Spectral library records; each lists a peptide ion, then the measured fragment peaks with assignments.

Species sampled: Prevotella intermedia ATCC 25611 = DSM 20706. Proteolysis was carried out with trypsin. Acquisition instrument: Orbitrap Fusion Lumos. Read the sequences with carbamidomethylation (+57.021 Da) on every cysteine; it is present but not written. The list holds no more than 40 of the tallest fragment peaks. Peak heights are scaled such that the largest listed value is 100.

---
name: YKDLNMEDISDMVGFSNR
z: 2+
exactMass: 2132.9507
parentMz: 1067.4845
msms:
  - mz: 110.071
    intensity: 20
  - mz: 129.102
    intensity: 57
  - mz: 136.076
    intensity: 18
    ann: "imm. Y"
  - mz: 148.927
    intensity: 24
  - mz: 292.166
    intensity: 21
    ann: "b2"
  - mz: 351.177
    intensity: 32
  - mz: 379.173
    intensity: 100
  - mz: 387.151
    intensity: 28
  - mz: 407.193
    intensity: 28
    ann: "b3"
  - mz: 450.246
    intensity: 18
  - mz: 472.241
    intensity: 18
  - mz: 478.241
    intensity: 68
  - mz: 500.236
    intensity: 33
  - mz: 580.285
    intensity: 36
    ann: "y5"
  - mz: 606.300
    intensity: 63
  - mz: 705.369
    intensity: 39
  - mz: 804.437
    intensity: 18
  - mz: 805.439
    intensity: 25
  - mz: 810.394
    intensity: 46
    ann: "y7"
  - mz: 846.388
    intensity: 37
  - mz: 1012.451
    intensity: 34
    ann: "y9"
  - mz: 1074.498
    intensity: 25
  - mz: 1100.548
    intensity: 27
  - mz: 1125.534
    intensity: 43
    ann: "y10"
  - mz: 1240.560
    intensity: 48
    ann: "y11"
  - mz: 1328.655
    intensity: 38
  - mz: 1329.656
    intensity: 79
  - mz: 1369.606
    intensity: 52
    ann: "y12"
  - mz: 1423.624
    intensity: 57
  - mz: 1427.722
    intensity: 36
  - mz: 1428.724
    intensity: 63
  - mz: 1500.643
    intensity: 43
    ann: "y13"
  - mz: 1522.688
    intensity: 47
  - mz: 1527.789
    intensity: 29
  - mz: 1614.686
    intensity: 34
    ann: "y14"
  - mz: 1635.779
    intensity: 20
  - mz: 1655.850
    intensity: 52
  - mz: 1728.774
    intensity: 21
  - mz: 1754.917
    intensity: 22
  - mz: 1842.798
    intensity: 26
    ann: "y16"
Confidence: 99%

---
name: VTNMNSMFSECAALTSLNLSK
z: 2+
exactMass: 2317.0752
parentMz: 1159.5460
msms:
  - mz: 129.102
    intensity: 18
    ann: "y1-H2O"
  - mz: 147.113
    intensity: 17
    ann: "y1"
  - mz: 178.248
    intensity: 16
  - mz: 201.124
    intensity: 21
    ann: "b2"
  - mz: 216.098
    intensity: 21
    ann: "TN internal"
  - mz: 218.096
    intensity: 14
    ann: "NM-CO internal"
  - mz: 234.145
    intensity: 45
    ann: "y2"
  - mz: 244.166
    intensity: 19
  - mz: 246.091
    intensity: 26
    ann: "NM internal"
  - mz: 297.156
    intensity: 62
    ann: "b3-H2O"
  - mz: 303.113
    intensity: 17
    ann: "CAA internal"
  - mz: 315.167
    intensity: 89
    ann: "b3"
  - mz: 333.123
    intensity: 23
    ann: "MNS internal"
  - mz: 347.229
    intensity: 28
    ann: "y3"
  - mz: 370.208
    intensity: 21
  - mz: 444.246
    intensity: 13
    ann: "y4-NH3"
  - mz: 446.208
    intensity: 13
    ann: "b4"
  - mz: 447.167
    intensity: 14
    ann: "NMNS internal"
  - mz: 461.273
    intensity: 73
    ann: "y4"
  - mz: 515.229
    intensity: 13
  - mz: 548.213
    intensity: 14
  - mz: 574.358
    intensity: 36
    ann: "y5"
  - mz: 612.245
    intensity: 15
  - mz: 629.273
    intensity: 15
    ann: "b6-H2O"
  - mz: 647.282
    intensity: 19
    ann: "b6"
  - mz: 661.389
    intensity: 96
    ann: "y6"
  - mz: 762.437
    intensity: 92
    ann: "y7"
  - mz: 875.521
    intensity: 81
    ann: "y8"
  - mz: 946.559
    intensity: 57
    ann: "y9"
  - mz: 1017.593
    intensity: 29
    ann: "y10"
  - mz: 1177.624
    intensity: 59
    ann: "y11"
  - mz: 1306.667
    intensity: 34
    ann: "y12"
  - mz: 1376.665
    intensity: 14
    ann: "y13-NH3"
  - mz: 1393.698
    intensity: 100
    ann: "y13"
  - mz: 1444.673
    intensity: 16
  - mz: 1523.761
    intensity: 13
  - mz: 1540.766
    intensity: 91
    ann: "y14"
  - mz: 1671.809
    intensity: 34
    ann: "y15"
  - mz: 1758.838
    intensity: 29
    ann: "y16"
  - mz: 1872.888
    intensity: 15
    ann: "y17"
Confidence: 99%